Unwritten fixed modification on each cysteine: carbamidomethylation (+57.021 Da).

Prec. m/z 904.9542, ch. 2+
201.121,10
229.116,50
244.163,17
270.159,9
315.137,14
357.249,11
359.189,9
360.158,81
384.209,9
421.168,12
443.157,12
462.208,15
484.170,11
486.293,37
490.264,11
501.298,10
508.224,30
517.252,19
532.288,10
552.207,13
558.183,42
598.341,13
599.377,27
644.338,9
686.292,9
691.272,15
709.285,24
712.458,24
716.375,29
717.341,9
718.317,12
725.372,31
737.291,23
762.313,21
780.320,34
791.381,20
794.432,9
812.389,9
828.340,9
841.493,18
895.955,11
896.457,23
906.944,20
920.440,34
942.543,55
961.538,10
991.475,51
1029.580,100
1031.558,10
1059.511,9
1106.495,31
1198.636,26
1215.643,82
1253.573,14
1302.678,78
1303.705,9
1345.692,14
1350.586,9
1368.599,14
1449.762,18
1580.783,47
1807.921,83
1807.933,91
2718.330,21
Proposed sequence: DLMFSDASTELIELPK (weak, 45%); or DLMFSDSATELIELPK (very weak, 30%)
The order of two neighbouring residues is in doubt.
Fragment matches (first sequence):
1029.580 y9
1215.643 y11
360.158 b3
1302.678 y12
942.543 y8
229.116 b2
1580.783 y14
486.293 y4
780.320 b7
725.372 y13++
716.375 y13-H2O++
599.377 y5
712.458 y6
709.285 b6
896.457 p-H2O++ M+1
762.313 b7-H2O
841.493 y7
244.163 y2
691.272 b6-H2O
421.168 int FSDA
895.955 p-H2O++
357.249 y3
201.121 a2

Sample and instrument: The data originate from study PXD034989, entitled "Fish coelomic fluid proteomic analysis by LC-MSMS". Protease for the digest: trypsin. Instrument = timsTOF Pro.